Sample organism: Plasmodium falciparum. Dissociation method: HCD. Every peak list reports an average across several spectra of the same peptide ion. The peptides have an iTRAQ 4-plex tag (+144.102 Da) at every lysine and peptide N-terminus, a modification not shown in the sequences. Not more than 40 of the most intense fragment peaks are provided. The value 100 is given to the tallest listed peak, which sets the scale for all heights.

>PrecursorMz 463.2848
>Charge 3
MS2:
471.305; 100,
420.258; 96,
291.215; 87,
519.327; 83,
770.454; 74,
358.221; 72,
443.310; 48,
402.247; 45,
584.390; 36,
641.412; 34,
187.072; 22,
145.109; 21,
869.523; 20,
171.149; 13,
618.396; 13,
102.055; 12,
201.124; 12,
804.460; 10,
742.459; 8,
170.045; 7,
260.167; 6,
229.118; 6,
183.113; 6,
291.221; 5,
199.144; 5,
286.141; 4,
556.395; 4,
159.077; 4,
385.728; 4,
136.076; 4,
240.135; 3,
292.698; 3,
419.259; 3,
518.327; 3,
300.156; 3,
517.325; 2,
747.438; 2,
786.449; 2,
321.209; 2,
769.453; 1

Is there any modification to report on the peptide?
Modifications to report: none.

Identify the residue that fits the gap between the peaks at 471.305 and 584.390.
The gap is 113.085, which matches leucine or isoleucine (L/I), residue mass 113.084.

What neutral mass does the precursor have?
The neutral mass is 1386.833 Da, from (m/z − 1.00728) × 3.

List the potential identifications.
{"VNILGEVVEK": 0.99}

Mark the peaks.
102.055 = immonium E, 145.109 = cleaved tag, 159.077 = int. GE-CO, 171.149 = int. VV-CO, 187.072 = int. GE, 199.144 = int. VV, 201.124 = int. EV-CO, 229.118 = int. EV, 260.167 = y3++, 286.141 = int. GEV, 291.215 = y1+, 300.156 = int. LGE, 358.221 = b2+, 402.247 = y2-H2O+, 420.258 = y2+, 443.310 = a3+, 471.305 = b3+, 519.327 = y3+, 556.395 = a4+, 584.390 = b4+, 618.396 = y4+, 641.412 = b5+, 742.459 = a6+, 747.438 = y5+, 770.454 = b6+, 786.449 = y6-H2O+, 804.460 = y6+, 869.523 = b7+

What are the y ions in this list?
y1, y2, y3, y4, y5 and y6.